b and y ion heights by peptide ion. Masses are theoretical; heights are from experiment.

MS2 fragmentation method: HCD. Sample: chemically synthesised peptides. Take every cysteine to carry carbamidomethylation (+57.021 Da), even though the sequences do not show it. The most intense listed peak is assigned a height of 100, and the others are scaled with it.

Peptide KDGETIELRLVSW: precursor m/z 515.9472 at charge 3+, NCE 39
	205.097 = 100.0 (y1)
	244.129 = 20.0 (b2)
	292.129 = 67.0 (y2)
	301.151 = 4.0 (b3)
	430.193 = 11.0 (b4)
	521.780 = 76.0 (b9^2+)
	531.241 = 28.0 (b5)
	578.322 = 21.0 (b10^2+)
	627.856 = 13.0 (b11^2+)
	644.325 = 12.0 (b6)
	660.383 = 12.0 (y5)
	671.372 = 8.0 (b12^2+)
	773.467 = 23.0 (y6)
	886.452 = 4.0 (b8)
	902.509 = 37.0 (y7)
	1042.553 = 4.0 (b9)
	1155.637 = 5.0 (b10)

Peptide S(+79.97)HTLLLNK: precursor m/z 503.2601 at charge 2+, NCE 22
	147.113 = 59.0 (y1)
	261.156 = 68.0 (y2)
	305.065 = 70.0 (b2)
	374.240 = 43.0 (y3)
	406.112 = 16.0 (b3)
	419.761 = 18.0 (y7^2+)
	487.324 = 36.0 (y4)
	519.196 = 22.0 (b4)
	600.408 = 40.0 (y5)
	632.280 = 61.0 (b5)
	701.456 = 100.0 (y6)
	745.364 = 42.0 (b6)
	859.407 = 39.0 (b7)

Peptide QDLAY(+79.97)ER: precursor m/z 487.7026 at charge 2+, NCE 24
	175.119 = 6.0 (y1)
	244.093 = 17.0 (b2)
	304.162 = 19.0 (y2)
	309.618 = 10.0 (y4^2+)
	357.177 = 8.0 (b3)
	366.160 = 34.0 (y5^2+)
	423.673 = 1.0 (y6^2+)
	428.214 = 2.0 (b4)
	547.191 = 78.0 (y3)
	618.228 = 100.0 (y4)
	731.312 = 41.0 (y5)
	846.339 = 13.0 (y6)

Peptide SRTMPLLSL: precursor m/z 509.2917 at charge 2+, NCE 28
	132.102 = 19.0 (y1)
	219.134 = 70.0 (y2)
	287.144 = 7.0 (b5^2+)
	332.218 = 4.0 (y3)
	343.686 = 6.0 (b6^2+)
	400.228 = 9.0 (b7^2+)
	443.744 = 12.0 (b8^2+)
	476.229 = 15.0 (b4)
	542.355 = 3.0 (y5)
	573.281 = 1.0 (b5)
	686.365 = 70.0 (b6)
	799.449 = 100.0 (b7)
	886.482 = 20.0 (b8)

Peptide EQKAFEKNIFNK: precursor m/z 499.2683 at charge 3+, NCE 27
	131.081 = 2.0 (y2^2+)
	147.113 = 35.0 (y1)
	258.108 = 6.0 (b2)
	261.156 = 56.0 (y2)
	318.179 = 4.0 (y5^2+)
	382.227 = 16.0 (y6^2+)
	386.203 = 2.0 (b3)
	408.224 = 100.0 (y3)
	446.748 = 8.0 (y7^2+)
	457.241 = 5.0 (b4)
	488.248 = 7.0 (b8^2+)
	520.282 = 10.0 (y8^2+)
	521.308 = 86.0 (y4)
	555.801 = 4.0 (y9^2+)
	604.309 = 8.0 (b5)
	618.325 = 8.0 (b10^2+)
	619.848 = 45.0 (y10^2+)
	683.878 = 6.0 (y11^2+)
	763.446 = 32.0 (y6)
	892.489 = 9.0 (y7)
	975.489 = 4.0 (b8)
	1039.557 = 2.0 (y8)
	1110.594 = 3.0 (y9)

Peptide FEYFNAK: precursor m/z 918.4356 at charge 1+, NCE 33
	147.113 = 10.0 (y1)
	218.150 = 21.0 (y2)
	277.118 = 100.0 (b2)
	332.193 = 51.0 (y3)
	440.182 = 52.0 (b3)
	479.261 = 37.0 (y4)
	587.250 = 6.0 (b4)
	642.325 = 34.0 (y5)
	701.293 = 4.0 (b5)
	771.367 = 4.0 (y6)
	772.330 = 9.0 (b6)

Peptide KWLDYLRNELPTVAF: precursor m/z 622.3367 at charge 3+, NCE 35
	166.086 = 100.0 (y1)
	237.123 = 43.0 (y2)
	315.182 = 3.0 (b2)
	428.266 = 2.0 (b3)
	534.292 = 1.0 (y5)
	543.293 = 3.0 (b4)
	609.817 = 13.0 (b9^2+)
	666.359 = 29.0 (b10^2+)
	714.885 = 5.0 (b11^2+)
	765.409 = 20.0 (b12^2+)
	814.943 = 5.0 (b13^2+)
	850.462 = 2.0 (b14^2+)

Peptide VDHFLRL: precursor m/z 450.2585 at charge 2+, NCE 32
	132.102 = 25.0 (y1)
	215.103 = 7.0 (b2)
	288.203 = 12.0 (y2)
	343.211 = 93.0 (y5^2+)
	352.162 = 17.0 (b3)
	384.711 = 15.0 (b6^2+)
	400.724 = 41.0 (y6^2+)
	401.287 = 29.0 (y3)
	548.355 = 100.0 (y4)
	612.314 = 2.0 (b5)
	685.414 = 40.0 (y5)
	800.441 = 23.0 (y6)

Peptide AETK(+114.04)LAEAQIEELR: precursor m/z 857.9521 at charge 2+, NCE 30
	175.119 = 8.0 (y1)
	201.087 = 9.0 (b2)
	288.203 = 11.0 (y2)
	302.135 = 3.0 (b3)
	417.246 = 9.0 (y3)
	544.273 = 9.0 (b4)
	546.288 = 14.0 (y4)
	657.357 = 16.0 (b5)
	659.372 = 12.0 (y5)
	707.388 = 12.0 (y11^2+)
	728.394 = 7.0 (b6)
	757.912 = 17.0 (y12^2+)
	787.431 = 18.0 (y6)
	858.468 = 63.0 (y7)
	987.511 = 45.0 (y8)
	1058.548 = 100.0 (y9)
	1171.632 = 66.0 (y10)
	1413.770 = 4.0 (y11)

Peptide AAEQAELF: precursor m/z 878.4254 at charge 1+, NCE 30
	143.081 = 40.2 (b2)
	166.086 = 12.2 (y1)
	272.124 = 84.1 (b3)
	279.170 = 19.5 (y2)
	400.183 = 100.0 (b4)
	471.220 = 100.0 (b5)
	600.262 = 90.2 (b6)
	713.346 = 18.3 (b7)

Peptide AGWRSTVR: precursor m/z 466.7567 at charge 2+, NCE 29
	129.066 = 7.0 (b2)
	175.119 = 100.0 (y1)
	274.187 = 6.0 (y2)
	309.688 = 3.0 (y5^2+)
	315.145 = 7.0 (b3)
	375.235 = 6.0 (y3)
	402.727 = 8.0 (y6^2+)
	431.238 = 5.0 (y7^2+)
	462.267 = 49.0 (y4)
	471.246 = 11.0 (b4)
	659.326 = 22.0 (b6)
	758.394 = 54.0 (b7)

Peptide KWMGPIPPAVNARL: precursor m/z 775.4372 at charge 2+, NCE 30
	315.182 = 9.8 (b2)
	419.251 = 17.1 (y8^2+)
	446.222 = 17.1 (b3)
	473.283 = 2.4 (y4)
	503.243 = 9.8 (b4)
	709.890 = 4.9 (b13^2+)
	711.390 = 4.9 (y13^2+)
	713.380 = 24.4 (b6)
	740.441 = 9.8 (y7)
	837.494 = 100.0 (y8)
	950.578 = 4.9 (y9)
	1047.631 = 31.7 (y10)
	1104.652 = 48.8 (y11)
	1235.693 = 36.6 (y12)
	1421.772 = 4.9 (y13)